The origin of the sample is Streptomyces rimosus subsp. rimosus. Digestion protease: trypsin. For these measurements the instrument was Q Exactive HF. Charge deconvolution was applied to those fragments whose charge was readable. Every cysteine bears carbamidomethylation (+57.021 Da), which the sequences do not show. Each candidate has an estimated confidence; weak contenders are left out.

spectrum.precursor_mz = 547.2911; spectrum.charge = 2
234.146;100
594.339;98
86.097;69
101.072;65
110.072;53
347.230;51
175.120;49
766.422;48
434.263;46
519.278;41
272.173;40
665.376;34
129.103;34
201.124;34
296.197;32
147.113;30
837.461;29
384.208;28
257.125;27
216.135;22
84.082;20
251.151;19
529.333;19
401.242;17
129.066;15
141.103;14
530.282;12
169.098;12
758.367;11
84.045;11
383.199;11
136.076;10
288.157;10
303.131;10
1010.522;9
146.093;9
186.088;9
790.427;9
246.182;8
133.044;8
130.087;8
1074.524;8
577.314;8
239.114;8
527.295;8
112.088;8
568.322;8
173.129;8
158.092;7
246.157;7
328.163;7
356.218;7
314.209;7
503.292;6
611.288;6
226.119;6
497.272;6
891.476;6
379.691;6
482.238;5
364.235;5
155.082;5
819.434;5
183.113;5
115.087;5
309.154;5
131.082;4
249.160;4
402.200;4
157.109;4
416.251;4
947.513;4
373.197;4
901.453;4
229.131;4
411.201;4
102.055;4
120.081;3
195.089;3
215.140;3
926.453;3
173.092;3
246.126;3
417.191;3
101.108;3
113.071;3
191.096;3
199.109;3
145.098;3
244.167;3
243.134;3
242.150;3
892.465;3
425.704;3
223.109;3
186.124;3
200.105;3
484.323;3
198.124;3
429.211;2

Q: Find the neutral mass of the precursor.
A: It comes to 1092.568 Da, via (m/z − 1.00728) × 2.

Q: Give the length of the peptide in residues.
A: It contains 12 residues.

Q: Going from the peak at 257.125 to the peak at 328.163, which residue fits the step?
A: For a gap of 71.038, the match is alanine (A), with residue mass 71.037.

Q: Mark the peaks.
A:
| m/z | ion |
|---|---|
| 175.120 | y1 +R |
| 272.173 | y2 +P |
| 594.339 | y6 |
| 665.376 | y7 +A |
| 766.422 | y8 +T |
| 837.461 | y9 +A |
| 129.066 | b2 +AG |
| 257.125 | b3 +Q |
| 328.163 | b4 +A |
| 429.211 | b5 +T |
| 157.109 | y1-H2O |
| 158.092 | y1-NH3 |
| 577.314 | y6-NH3 |
| 947.513 | y10-H2O |
| 239.114 | b3-H2O |
| 411.201 | b5-H2O |
| 482.238 | b6-H2O |
| 901.453 | b11-H2O |
| 101.072 | a2 |
| 229.131 | a3 |
| 226.119 | internal-PAG |
| 84.045 | imm(Q-NH3) |
| 112.088 | imm(R-NH3) |

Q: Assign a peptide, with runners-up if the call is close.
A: AGQATAPPAGPR (prob. 0.99)

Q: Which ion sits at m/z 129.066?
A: What appears at m/z 129.066 is b2, namely the first 2 residues (AG), charge 1+.

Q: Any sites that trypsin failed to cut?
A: Missed cleavages: none.

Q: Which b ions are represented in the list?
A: b2, b3, b4 and b5.

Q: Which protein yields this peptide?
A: Yip1 domain protein (SRIMR7_20680, A0ABY3Z3N5), residues 143 to 154.